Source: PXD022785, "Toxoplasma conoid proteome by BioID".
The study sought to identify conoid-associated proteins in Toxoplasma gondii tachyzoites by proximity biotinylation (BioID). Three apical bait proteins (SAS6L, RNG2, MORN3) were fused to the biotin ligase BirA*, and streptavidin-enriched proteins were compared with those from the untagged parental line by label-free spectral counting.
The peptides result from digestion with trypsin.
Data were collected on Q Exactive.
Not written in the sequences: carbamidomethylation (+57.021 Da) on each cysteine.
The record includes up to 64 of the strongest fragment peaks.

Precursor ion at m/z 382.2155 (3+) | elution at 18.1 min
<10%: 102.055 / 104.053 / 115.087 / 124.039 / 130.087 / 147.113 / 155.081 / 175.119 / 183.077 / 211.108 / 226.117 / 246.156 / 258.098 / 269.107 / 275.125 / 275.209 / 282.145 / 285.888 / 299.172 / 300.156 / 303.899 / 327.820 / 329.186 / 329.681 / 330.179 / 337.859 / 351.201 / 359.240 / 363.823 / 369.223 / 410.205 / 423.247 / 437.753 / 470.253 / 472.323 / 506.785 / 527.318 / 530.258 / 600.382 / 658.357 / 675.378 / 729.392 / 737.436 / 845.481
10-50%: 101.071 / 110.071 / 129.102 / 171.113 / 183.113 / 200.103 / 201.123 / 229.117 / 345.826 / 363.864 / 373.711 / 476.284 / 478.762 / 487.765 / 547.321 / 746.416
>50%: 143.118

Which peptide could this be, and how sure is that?
1. AVEVAQASNKK, confident, 99%

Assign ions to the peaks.
101.071: imm Q; 102.055: imm E; 129.102: y1-H2O; 130.087: y1-NH3; 143.118: a2; 147.113: y1; 171.113: b2; 200.103: int AQ; 201.123: int VE-CO; 211.108: int VE-H2O; 229.117: int VE; 275.209: y2; 282.145: b3-H2O; 299.172: int VAQ; 300.156: b3; 329.186: y6-H2O^2; 329.681: y6-NH3^2; 330.179: int SNK; 373.711: y7^2; 423.247: y8^2; 470.253: b5; 476.284: y4; 478.762: y9-H2O^2; 487.765: y9^2; 547.321: y5; 658.357: y6-NH3; 675.378: y6; 729.392: y7-NH3; 746.416: y7; 845.481: y8